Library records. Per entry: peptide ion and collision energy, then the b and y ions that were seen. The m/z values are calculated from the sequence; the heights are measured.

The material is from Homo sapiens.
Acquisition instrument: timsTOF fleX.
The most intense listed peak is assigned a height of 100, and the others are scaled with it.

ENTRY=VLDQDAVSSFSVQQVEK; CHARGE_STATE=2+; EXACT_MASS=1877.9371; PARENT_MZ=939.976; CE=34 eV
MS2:
- 503.282 | 44 <y(4)>
- 571.272 | 63 <b(5)>
- 631.341 | 76 <y(5)>
- 642.309 | 43 <b(6)>
- 741.378 | 74 <b(7)>
- 817.441 | 57 <y(7)>
- 915.442 | 27 <b(9)>
- 964.510 | 100 <y(8)>
- 1062.510 | 9 <b(10)>
- 1138.574 | 69 <y(10)>
- 1237.642 | 52 <y(11)>
- 1376.669 | 23 <b(13)>
- 1603.796 | 71 <b(15)>

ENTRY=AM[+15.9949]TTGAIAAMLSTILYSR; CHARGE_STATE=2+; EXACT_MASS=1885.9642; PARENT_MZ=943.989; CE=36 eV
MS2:
- 262.151 | 100 <y(2)>
- 320.127 | 93 <b(3)>
- 421.175 | 40 <b(4)>
- 425.214 | 69 <y(3)>
- 478.197 | 34 <b(5)>
- 538.298 | 68 <y(4)>
- 549.234 | 64 <b(6)>
- 662.318 | 52 <b(7)>
- 733.355 | 39 <b(8)>
- 752.430 | 38 <y(6)>
- 839.462 | 32 <y(7)>
- 935.432 | 48 <b(10)>
- 952.546 | 9 <y(8)>
- 1048.517 | 36 <b(11)>
- 1135.549 | 55 <b(12)>
- 1154.624 | 42 <y(10)>
- 1225.661 | 78 <y(11)>
- 1338.745 | 7 <y(12)>
- 1349.680 | 21 <b(14)>
- 1567.851 | 29 <y(15)>

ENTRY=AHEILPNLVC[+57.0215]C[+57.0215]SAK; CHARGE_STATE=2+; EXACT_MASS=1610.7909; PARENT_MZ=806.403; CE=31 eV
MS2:
- 209.103 | 83 <b(2)>
- 338.146 | 32 <b(3)>
- 451.230 | 30 <b(4)>
- 465.213 | 42 <y(4)>
- 564.314 | 38 <b(5)>
- 661.367 | 21 <b(6)>
- 724.312 | 31 <y(6)>
- 775.410 | 38 <b(7)>
- 888.494 | 22 <b(8)>
- 1048.491 | 100 <y(9)>
- 1161.575 | 26 <y(10)>
- 1274.660 | 19 <y(11)>

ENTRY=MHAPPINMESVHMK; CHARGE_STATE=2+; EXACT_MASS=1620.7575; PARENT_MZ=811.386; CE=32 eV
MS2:
- 269.107 | 72 <b(2)>
- 340.144 | 100 <b(3)>
- 647.333 | 34 <b(6)>
- 892.417 | 11 <b(8)>
- 975.439 | 71 <y(8)>
- 1282.628 | 59 <y(11)>
- 1353.665 | 30 <y(12)>

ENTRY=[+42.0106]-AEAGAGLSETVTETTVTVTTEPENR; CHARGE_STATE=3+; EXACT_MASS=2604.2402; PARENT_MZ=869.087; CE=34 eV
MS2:
- 371.156 | 50 <b(4)>
- 499.215 | 51 <b(6)>
- 515.257 | 75 <y(4)>
- 612.299 | 53 <b(7)>
- 644.300 | 100 <y(5)>
- 699.331 | 54 <b(8)>
- 745.348 | 34 <y(6)>
- 846.395 | 40 <y(7)>
- 945.464 | 28 <y(8)>
- 1046.511 | 82 <y(9)>
- 1118.053 | 70 <y(21)++>
- 1145.580 | 47 <y(10)>
- 1146.564 | 98 <y(22)++>
- 1182.082 | 64 <y(23)++>
- 1246.627 | 39 <y(11)>

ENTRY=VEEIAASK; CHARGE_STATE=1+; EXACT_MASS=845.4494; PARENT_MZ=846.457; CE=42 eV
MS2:
- 305.182 | 55 <y(3)>
- 358.161 | 50 <b(3)>
- 376.219 | 45 <y(4)>
- 471.245 | 39 <b(4)>
- 489.303 | 35 <y(5)>
- 542.282 | 83 <b(5)>
- 613.319 | 100 <b(6)>
- 618.346 | 57 <y(6)>
- 700.351 | 31 <b(7)>

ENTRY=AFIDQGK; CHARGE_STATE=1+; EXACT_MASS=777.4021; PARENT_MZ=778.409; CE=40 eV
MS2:
- 204.134 | 100 <y(2)>
- 219.113 | 28 <b(2)>
- 332.193 | 60 <y(3)>
- 332.197 | 29 <b(3)>
- 447.220 | 66 <y(4)>
- 447.224 | 39 <b(4)>
- 560.304 | 61 <y(5)>
- 575.282 | 61 <b(5)>
- 632.304 | 50 <b(6)>
- 707.372 | 22 <y(6)>

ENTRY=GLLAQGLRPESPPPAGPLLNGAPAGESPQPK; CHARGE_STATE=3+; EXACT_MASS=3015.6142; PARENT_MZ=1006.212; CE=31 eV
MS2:
- 355.234 | 24 <b(4)>
- 556.309 | 43 <y(5)>
- 809.499 | 56 <b(8)>
- 910.463 | 48 <y(9)>
- 933.036 | 100 <b(19)++>
- 1018.568 | 10 <b(21)++>
- 1035.595 | 28 <b(10)>
- 1054.087 | 62 <b(22)++>
- 1152.564 | 20 <y(12)>